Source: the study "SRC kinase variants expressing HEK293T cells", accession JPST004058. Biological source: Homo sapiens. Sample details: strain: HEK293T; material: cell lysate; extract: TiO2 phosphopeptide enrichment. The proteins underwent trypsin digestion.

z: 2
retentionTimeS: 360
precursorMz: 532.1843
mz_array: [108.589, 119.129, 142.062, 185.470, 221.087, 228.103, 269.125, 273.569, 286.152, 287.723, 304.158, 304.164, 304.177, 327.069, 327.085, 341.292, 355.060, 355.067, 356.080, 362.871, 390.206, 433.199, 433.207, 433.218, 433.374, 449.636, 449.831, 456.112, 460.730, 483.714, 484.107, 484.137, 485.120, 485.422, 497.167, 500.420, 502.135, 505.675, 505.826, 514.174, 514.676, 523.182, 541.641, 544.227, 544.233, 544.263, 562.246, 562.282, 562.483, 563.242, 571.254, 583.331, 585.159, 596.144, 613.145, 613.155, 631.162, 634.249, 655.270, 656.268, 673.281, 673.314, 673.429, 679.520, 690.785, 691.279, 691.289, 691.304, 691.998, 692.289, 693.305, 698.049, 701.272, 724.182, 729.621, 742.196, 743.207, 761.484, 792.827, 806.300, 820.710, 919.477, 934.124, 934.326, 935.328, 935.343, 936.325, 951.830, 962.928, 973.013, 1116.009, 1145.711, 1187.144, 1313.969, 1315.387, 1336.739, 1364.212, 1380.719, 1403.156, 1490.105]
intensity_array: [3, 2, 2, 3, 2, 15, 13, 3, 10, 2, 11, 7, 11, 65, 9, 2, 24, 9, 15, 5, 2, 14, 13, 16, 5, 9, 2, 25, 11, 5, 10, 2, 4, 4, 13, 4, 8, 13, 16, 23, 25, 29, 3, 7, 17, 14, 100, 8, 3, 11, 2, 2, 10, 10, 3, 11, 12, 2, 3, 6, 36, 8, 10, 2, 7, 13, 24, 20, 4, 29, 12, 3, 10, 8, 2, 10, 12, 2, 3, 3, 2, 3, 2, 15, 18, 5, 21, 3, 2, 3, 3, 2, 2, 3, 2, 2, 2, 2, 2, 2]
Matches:
#1 EY[Phospho]EEEER 0.99
Mods: phosphorylation on Y2 | Calculated mass: 1062.3543 Da | Precursor mass error: -0.2 ppm | Share of listed intensity explained: 34% | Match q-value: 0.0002 | Species: Homo sapiens | Residues whose order the peaks leave open: E6-R7
Ions assigned:
286.152,y2-H2O+
304.164,y2+
355.067,b2-H2O+
433.207,y3+
484.107,b3-H2O+
523.182,parent-H2O++
544.233,y4-H2O+
562.246,y4+
613.155,b4-H2O+
631.162,b4+
673.281,y5-H2O+
691.289,y5+
742.196,b5-H2O+
934.326,y6+
935.328,y6+ isotope
936.325,y6+ 2nd isotope